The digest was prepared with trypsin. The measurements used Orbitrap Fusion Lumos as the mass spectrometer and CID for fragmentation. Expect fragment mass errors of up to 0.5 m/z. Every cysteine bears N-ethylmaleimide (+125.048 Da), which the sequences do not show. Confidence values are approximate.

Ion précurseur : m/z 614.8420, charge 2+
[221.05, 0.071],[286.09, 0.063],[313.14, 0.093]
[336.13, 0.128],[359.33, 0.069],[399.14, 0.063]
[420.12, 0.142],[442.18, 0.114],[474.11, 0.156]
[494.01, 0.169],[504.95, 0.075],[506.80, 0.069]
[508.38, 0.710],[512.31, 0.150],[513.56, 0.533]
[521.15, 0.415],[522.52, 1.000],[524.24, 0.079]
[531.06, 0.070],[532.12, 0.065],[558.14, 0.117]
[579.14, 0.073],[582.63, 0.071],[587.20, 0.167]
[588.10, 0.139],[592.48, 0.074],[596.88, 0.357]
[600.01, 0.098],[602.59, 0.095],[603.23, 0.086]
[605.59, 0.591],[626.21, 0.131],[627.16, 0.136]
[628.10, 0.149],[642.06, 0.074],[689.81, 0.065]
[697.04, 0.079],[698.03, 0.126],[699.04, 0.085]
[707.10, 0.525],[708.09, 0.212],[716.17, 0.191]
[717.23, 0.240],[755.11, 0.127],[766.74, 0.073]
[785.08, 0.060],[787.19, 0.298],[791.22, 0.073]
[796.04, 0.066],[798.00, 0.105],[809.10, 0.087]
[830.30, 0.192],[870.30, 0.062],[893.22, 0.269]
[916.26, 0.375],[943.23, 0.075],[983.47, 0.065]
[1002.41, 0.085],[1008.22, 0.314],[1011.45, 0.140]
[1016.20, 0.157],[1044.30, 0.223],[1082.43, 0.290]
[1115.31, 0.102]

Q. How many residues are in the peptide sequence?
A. The peptide has 11 residues.

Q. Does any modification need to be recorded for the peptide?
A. No reportable modification.

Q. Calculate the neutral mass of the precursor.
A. Applying (m/z − 1.00728) × 2 yields 1227.669 Da.

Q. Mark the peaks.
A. b3 313.14, b4 442.18, y4 474.11, y9²⁺ 522.52, y10²⁺ 558.14, y5 587.20, p-H2O²⁺ 605.59, b6 642.06, y6 716.17, b7 755.11, y7 787.19, b8 870.30, y8 916.26, b9 983.47, y9 1044.30, b10 1082.43, y10 1115.31

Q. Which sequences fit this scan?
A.
#1 IAQEAELDLVK (firm)

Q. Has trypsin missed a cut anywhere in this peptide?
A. Missed sites: 0.

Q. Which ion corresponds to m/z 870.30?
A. m/z 870.30 is labelled b8, which refers to the first 8 residues (IAQEAELD), charge 1+.

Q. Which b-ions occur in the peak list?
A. b3, b4, b6, b7, b8, b9 and b10.

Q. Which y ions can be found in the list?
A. y4, y5, y6, y7, y8, y9 and y10.